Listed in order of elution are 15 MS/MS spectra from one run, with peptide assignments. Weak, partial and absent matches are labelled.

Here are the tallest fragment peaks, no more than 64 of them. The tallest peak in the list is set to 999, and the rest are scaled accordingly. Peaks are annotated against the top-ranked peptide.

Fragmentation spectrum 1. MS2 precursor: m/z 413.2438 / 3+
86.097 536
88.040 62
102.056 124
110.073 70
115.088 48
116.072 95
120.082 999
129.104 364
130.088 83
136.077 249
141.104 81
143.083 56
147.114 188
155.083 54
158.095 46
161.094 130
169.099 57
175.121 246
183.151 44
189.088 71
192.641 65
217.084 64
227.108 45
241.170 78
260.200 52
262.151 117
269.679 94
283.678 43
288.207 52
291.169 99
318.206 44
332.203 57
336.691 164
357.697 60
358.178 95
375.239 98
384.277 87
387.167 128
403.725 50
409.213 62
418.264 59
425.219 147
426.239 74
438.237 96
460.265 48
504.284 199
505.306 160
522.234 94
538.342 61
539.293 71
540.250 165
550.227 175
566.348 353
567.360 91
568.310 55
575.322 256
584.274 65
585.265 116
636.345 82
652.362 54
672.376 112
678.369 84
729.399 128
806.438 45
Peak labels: {"y1+": 175.12, "y2+": 262.15, "y3+": 375.24, "y6+": 672.38, "y6++": 336.69, "b2+": 143.08, "b6+": 566.35, "b6++": 283.68, "y1-NH3+": 158.10, "a2+": 115.09, "imm L/I": 86.10, "imm E": 102.06}
Top candidate: AARVAPAEPLSR [85%]

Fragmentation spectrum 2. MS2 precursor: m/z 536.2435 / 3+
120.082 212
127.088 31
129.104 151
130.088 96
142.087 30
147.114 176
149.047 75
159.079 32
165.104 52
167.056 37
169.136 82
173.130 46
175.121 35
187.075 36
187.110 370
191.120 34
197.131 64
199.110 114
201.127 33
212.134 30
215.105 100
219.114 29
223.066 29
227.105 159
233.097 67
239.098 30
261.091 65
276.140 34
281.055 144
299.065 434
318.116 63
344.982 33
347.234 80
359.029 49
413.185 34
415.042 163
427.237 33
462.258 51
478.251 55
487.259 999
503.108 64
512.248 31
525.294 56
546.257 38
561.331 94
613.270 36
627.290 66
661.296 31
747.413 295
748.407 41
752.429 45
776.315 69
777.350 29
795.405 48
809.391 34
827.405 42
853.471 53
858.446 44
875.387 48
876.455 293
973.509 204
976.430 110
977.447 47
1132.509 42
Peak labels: {"y1+": 147.11, "y4+": 546.26, "y6+": 776.32, "y7+": 875.39, "y8+": 976.43, "b2+": 215.11, "y1-H2O+": 129.10, "y1-NH3+": 130.09, "b6-H2O+": 613.27, "a2+": 187.11}
Top candidate: DVMEGVTVDDHMMK [99%]
Probable second peptide in the scan: VPEWVDTVK, 2+, precursor 536.79. Ions: b2+ 197.13, y3+ 347.23, y4+ 462.26, y5+ 561.33, y6+ 747.41, b7+ 827.41, y7+ 876.46, y8+ 973.51

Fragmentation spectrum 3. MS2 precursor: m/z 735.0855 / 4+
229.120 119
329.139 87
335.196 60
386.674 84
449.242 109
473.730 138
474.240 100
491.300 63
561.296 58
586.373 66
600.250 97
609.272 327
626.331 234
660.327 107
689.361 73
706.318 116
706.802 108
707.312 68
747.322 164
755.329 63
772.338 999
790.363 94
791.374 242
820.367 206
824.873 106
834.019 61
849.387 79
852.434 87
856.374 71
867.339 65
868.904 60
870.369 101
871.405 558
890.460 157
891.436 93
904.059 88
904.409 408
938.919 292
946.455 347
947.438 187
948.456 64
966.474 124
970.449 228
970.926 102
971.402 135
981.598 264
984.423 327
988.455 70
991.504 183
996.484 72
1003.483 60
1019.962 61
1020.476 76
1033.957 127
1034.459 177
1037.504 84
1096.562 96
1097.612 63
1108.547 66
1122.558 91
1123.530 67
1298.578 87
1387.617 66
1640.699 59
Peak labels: {"y3+": 335.20, "y4+": 449.24, "y5+": 609.27, "y6+": 772.34, "y6++": 386.67, "y7+": 871.41, "y11+": 1298.58, "y12++": 707.31, "b2+": 229.12, "b12+": 1387.62, "b14++": 820.37, "b15++": 868.90, "b16++": 904.41, "b17++": 984.42, "b18++": 1033.96, "b10-H2O++": 600.25, "b18++ iso1": 1034.46}
Top candidate: DLPIHAC(cam)SYC(cam)GIHDPAC(cam)VVYC(cam)NTSK [90%]

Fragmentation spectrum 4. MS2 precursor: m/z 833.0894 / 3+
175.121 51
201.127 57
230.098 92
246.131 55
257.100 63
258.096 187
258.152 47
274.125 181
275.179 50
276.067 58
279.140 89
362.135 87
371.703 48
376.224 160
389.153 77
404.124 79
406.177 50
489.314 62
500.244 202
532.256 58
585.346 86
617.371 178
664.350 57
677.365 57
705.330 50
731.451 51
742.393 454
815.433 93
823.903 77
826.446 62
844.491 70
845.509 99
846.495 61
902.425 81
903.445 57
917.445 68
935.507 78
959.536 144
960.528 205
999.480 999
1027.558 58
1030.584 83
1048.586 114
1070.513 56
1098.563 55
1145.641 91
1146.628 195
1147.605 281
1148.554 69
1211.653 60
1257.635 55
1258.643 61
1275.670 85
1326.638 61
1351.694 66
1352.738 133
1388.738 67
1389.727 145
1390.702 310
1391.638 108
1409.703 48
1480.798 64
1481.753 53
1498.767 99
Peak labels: {"y1+": 175.12, "y4+": 532.26, "y6+": 742.39, "y6++": 371.70, "y7+": 902.43, "y8+": 999.48, "y8++": 500.24, "y9+": 1070.51, "y16++": 917.45, "b6+": 664.35, "b9+": 935.51, "b10+": 1048.59, "b11+": 1211.65, "b14+": 1498.77, "b10-H2O+": 1030.58, "b13-H2O+": 1409.70, "b14-NH3+": 1481.75, "a2+": 201.13}
Top candidate: VEANLHGLTLYDTAPC(cam)PINNER [90%]

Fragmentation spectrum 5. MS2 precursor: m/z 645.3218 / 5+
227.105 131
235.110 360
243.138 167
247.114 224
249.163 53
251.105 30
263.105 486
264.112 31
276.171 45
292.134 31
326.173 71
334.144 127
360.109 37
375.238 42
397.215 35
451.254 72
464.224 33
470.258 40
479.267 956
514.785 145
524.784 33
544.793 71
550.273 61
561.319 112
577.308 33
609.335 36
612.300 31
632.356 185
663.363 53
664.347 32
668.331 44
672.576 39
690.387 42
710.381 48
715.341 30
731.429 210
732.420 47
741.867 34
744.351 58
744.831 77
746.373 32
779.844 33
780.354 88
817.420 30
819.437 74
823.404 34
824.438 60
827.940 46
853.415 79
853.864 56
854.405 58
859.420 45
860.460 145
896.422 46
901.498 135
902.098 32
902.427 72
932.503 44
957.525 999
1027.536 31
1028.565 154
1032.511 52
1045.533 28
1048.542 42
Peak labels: {"y5+": 609.34, "y6+": 710.38, "y7+": 824.44, "y12++": 668.33, "y13++": 741.87, "y14++": 823.40, "y18++": 1032.51, "y22+++": 859.42, "y23+++": 902.10, "b2+": 243.14, "b13-H2O++": 780.35, "y23+++ iso1": 902.43}
Top candidate: LELYQEMDHPLAHYFISSSHNTYLTGR [90%]

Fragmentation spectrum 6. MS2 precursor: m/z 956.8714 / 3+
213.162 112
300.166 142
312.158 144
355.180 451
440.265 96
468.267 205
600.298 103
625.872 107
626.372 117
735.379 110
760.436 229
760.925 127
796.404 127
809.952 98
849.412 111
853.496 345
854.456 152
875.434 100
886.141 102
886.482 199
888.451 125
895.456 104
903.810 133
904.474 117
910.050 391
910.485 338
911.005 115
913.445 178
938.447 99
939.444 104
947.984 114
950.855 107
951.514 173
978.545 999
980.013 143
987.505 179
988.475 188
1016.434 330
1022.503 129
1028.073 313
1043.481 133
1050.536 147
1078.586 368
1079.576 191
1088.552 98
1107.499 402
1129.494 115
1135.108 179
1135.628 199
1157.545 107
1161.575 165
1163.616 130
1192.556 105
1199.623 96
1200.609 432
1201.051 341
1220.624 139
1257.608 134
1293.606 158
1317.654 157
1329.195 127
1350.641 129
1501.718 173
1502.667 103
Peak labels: {"y11++": 625.87, "y15++": 809.95, "y18++": 978.55, "y19++": 1028.07, "y20++": 1078.59, "y24+++": 886.14, "b2+": 213.16, "b5+": 600.30, "b9+": 1050.54, "b10+": 1163.62, "b7-H2O+": 796.40, "b21-H2O++": 1135.11, "a10+": 1135.63, "precursor-H2O+++": 950.86, "y11++ iso1": 626.37, "y24+++ iso1": 886.48}
Top candidate: VLEEELTVHLSVPGDTILINNRPGPR [90%]

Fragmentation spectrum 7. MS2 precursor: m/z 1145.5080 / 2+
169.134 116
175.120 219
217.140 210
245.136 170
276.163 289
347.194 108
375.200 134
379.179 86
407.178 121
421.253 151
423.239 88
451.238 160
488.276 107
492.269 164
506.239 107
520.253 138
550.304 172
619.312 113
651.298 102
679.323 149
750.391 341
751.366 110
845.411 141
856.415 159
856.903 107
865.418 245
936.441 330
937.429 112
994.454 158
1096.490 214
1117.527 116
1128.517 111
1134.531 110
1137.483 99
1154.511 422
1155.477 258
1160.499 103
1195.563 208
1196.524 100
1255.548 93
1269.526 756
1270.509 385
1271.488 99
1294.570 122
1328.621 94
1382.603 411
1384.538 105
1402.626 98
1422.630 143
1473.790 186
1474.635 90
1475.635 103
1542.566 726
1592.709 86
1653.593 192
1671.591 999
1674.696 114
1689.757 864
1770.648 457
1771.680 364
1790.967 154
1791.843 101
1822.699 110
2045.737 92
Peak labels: {"y1+": 175.12, "y3+": 421.25, "y4+": 550.30, "y6+": 750.39, "y7+": 865.42, "y8+": 994.45, "y9+": 1154.51, "y10+": 1269.53, "y11+": 1382.60, "b2+": 245.14, "b5+": 520.25, "y9-NH3+": 1137.48, "a2+": 217.14, "a5+": 492.27, "MAGF internal": 407.18}
Top candidate: LMAGFVEC(cam)LDC(cam)EDAEEFVR [99%]

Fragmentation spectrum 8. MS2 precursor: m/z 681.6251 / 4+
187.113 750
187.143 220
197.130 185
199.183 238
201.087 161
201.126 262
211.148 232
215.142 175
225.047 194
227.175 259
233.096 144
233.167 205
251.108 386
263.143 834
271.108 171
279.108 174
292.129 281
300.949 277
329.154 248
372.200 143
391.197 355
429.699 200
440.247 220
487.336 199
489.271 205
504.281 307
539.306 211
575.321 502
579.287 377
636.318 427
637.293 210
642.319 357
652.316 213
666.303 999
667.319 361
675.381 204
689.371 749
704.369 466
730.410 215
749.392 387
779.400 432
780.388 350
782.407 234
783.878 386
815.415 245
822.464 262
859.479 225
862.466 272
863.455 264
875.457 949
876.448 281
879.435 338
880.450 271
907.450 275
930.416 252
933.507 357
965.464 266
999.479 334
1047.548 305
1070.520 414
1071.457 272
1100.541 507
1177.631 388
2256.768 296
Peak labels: {"y6+": 666.30, "y7+": 779.40, "y8+": 907.45, "y9+": 1070.52, "b6+": 636.32, "b7+": 749.39, "b8+": 862.47, "b9+": 933.51, "b10+": 1047.55, "y12-H2O++": 689.37}
Top candidate: ANHAELILANPSPVLIYQISSSETR [90%]

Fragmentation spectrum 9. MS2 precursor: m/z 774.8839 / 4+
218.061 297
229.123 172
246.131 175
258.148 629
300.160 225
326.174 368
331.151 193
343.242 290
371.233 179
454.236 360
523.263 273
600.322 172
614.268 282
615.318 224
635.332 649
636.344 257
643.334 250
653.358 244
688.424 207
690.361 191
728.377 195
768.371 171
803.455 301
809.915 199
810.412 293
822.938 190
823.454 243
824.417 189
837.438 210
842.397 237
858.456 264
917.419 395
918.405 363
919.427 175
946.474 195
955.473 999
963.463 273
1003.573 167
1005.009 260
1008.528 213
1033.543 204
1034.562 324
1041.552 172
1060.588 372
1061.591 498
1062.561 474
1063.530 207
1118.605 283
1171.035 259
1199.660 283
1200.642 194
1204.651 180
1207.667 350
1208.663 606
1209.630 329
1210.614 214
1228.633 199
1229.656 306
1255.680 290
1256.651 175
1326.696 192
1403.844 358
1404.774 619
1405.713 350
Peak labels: {"y6+": 688.42, "y7+": 803.46, "y9+": 1003.57, "y10+": 1118.61, "y11+": 1255.68, "y12+": 1326.70, "y13++": 728.38, "y14++": 809.92, "y17++": 955.47, "y18++": 1005.01, "y21++": 1171.04, "b2+": 218.06, "b7+": 643.33, "y17-H2O++": 946.47, "y14++ iso1": 810.41}
Top candidate: GC(cam)LAGALLGDC(cam)VGSFYEAHDTVDLTSVLR [90%]

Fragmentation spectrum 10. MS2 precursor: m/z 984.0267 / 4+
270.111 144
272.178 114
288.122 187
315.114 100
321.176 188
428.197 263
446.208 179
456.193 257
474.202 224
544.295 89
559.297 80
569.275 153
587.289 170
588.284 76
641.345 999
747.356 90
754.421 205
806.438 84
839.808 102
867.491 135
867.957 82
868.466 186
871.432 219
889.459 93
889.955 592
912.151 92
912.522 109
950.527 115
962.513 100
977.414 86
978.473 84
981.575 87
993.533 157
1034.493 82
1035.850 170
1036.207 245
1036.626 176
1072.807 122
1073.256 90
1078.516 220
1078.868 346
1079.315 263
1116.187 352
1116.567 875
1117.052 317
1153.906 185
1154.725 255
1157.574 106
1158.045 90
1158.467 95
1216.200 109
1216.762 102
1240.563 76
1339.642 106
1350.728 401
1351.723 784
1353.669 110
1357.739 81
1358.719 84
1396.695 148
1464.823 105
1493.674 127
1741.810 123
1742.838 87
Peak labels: {"y5+": 544.30, "y6+": 641.35, "y6++": 321.18, "y7+": 754.42, "y23+++": 839.81, "b3+": 288.12, "b4+": 474.20, "b5+": 587.29, "b20++": 1157.57, "y25-NH3++": 1358.72, "b3-H2O+": 270.11, "b4-H2O+": 456.19, "b5-H2O+": 569.28, "a4+": 446.21, "a5+": 559.30}
Top candidate: ESAWILQQEDTDRPSISSNRPWGLVSLLLPSAPNR [60%]

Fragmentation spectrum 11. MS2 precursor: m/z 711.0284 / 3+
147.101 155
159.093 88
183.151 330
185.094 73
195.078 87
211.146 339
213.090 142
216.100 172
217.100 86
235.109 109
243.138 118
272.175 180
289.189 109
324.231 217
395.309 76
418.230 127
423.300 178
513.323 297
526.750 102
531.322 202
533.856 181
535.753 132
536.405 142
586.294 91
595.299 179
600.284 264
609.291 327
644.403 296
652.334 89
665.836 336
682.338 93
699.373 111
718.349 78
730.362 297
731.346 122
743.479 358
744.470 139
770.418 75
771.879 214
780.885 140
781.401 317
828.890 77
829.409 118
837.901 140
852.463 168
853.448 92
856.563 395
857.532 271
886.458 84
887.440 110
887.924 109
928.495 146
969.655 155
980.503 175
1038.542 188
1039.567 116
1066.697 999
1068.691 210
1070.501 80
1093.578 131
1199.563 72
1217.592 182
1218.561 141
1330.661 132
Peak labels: {"y2+": 272.18, "y7+": 852.46, "y8+": 1038.54, "y15++": 886.46, "b7+": 718.35, "a2+": 235.11, "imm W": 159.09}
Top candidate: FDPSASLDFLWAC(cam)IHVPR [90%]
Probable second peptide in the scan: KAVMDHVSDSFLETNVPLLVLIEAAK, 4+, precursor 710.65. Ions: y3+ 289.19, y5+ 531.32, y6+ 644.40, b6+ 682.34, y7+ 743.48, y8+ 856.56, y10+ 1066.70, b10+ 1070.50, b12+ 1330.66

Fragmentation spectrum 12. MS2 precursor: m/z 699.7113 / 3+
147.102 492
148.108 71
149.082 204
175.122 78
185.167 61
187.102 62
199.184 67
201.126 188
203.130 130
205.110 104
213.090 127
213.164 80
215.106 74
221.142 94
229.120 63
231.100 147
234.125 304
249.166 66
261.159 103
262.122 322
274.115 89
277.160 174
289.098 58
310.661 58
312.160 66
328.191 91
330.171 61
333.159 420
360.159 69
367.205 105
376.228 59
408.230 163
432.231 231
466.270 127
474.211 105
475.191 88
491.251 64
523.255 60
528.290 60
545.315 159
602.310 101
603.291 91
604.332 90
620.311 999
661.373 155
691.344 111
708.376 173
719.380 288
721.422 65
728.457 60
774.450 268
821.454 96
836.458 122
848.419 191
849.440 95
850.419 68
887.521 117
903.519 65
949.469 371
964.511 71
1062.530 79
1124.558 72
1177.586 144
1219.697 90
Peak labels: {"y2+": 261.16, "y3+": 408.23, "y4+": 523.26, "y5+": 620.31, "y5++": 310.66, "y6+": 719.38, "y7+": 848.42, "y8+": 949.47, "y10+": 1177.59, "b2+": 262.12, "b3+": 333.16, "b4+": 432.23, "b5+": 545.32, "b6+": 708.38, "b7+": 821.45, "y5-H2O+": 602.31, "y5-NH3+": 603.29, "b5-NH3+": 528.29, "b6-NH3+": 691.34, "b8-NH3+": 903.52, "a2+": 234.13, "VI-CO internal": 185.17, "DI-CO internal": 201.13, "PD internal": 213.09, "VI internal": 213.16, "VD internal": 215.11, "DI internal": 229.12, "TE internal": 231.10, "VPD internal": 312.16, "LVD internal": 328.19, "DIT internal": 330.17, "PDF internal": 360.16, "VIY internal": 376.23}
Top candidate: NFAVIYLVDITEVPDFNK [99%]

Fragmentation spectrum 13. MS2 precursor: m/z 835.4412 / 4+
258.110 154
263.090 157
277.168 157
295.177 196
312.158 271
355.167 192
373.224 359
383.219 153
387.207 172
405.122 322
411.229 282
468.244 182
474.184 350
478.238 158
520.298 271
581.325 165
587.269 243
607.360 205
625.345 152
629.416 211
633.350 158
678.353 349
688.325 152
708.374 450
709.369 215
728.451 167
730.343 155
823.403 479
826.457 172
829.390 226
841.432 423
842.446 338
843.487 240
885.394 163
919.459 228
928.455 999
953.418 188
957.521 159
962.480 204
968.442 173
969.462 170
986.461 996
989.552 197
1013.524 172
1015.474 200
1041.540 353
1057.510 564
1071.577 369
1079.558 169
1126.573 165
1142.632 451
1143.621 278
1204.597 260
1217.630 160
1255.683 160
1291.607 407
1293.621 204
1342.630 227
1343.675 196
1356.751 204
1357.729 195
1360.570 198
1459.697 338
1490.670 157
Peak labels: {"y7+": 843.49, "y8+": 957.52, "y9+": 1071.58, "y10+": 1142.63, "y11+": 1255.68, "y12+": 1356.75, "b8+": 885.39, "b12+": 1360.57, "b13++": 730.34, "y7-NH3+": 826.46}
Top candidate: ATMESHLDTPYNVPDVVITIANNDVDLIIR [90%]

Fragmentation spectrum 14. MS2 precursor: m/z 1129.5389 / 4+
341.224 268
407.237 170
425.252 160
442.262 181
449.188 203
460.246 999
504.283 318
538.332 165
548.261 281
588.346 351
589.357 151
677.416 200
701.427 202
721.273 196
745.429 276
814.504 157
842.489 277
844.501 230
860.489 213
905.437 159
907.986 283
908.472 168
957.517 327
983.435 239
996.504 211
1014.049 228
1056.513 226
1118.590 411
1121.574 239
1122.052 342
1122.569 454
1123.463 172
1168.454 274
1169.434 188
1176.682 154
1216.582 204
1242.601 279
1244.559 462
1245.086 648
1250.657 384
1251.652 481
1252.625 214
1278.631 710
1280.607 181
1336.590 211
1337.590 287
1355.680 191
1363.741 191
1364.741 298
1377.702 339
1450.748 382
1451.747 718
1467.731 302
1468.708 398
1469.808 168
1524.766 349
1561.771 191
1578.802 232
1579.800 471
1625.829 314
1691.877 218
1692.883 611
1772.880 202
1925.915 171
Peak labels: {"y4+": 460.25, "y5+": 588.35, "y6+": 701.43, "y7+": 814.50, "y10+": 1176.68, "y12+": 1467.73, "y16+": 1925.92, "y18++": 1056.51, "y19++": 1122.05, "y22++": 1244.56, "b3+": 341.22, "b4+": 442.26, "b8+": 860.49, "b5-NH3+": 538.33, "b8-H2O+": 842.49, "MMSV internal": 449.19}
Top candidate: QLVTLFSAPNYC(cam)GEFDNAGGMMSVDETLMC(cam)SFQILKPSEK [90%]

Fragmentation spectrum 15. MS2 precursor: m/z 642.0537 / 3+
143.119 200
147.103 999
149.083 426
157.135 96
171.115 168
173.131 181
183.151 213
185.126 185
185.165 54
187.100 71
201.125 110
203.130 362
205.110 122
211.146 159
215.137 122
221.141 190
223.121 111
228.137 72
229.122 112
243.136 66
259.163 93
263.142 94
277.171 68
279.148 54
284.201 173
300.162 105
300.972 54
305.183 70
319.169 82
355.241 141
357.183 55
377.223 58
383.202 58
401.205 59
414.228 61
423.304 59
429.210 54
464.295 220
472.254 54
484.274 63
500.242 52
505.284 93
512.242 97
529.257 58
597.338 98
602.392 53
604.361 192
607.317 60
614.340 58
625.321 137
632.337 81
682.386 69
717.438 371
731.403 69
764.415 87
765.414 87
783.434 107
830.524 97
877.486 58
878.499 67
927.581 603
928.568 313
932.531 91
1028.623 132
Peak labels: {"y3+": 377.22, "y4+": 505.28, "y5+": 604.36, "y6+": 717.44, "y7+": 830.52, "y8+": 927.58, "y8++": 464.30, "y9+": 1028.62, "b2+": 171.12, "b3+": 284.20, "b4+": 355.24, "b8+": 783.43, "b8-H2O+": 765.41, "b9-H2O+": 878.50, "a2+": 143.12, "GELT internal": 401.21}
Top candidate: GLLALEGELTPILVQMVK [99%]

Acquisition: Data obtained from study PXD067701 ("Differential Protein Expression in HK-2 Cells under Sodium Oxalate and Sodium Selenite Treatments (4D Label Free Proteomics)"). Organism(s): Homo sapiens. Sample details: strain: HK-2; material: cells. Protein digestion was performed with trypsin. Data were collected with HCD fragmentation on Q Exactive.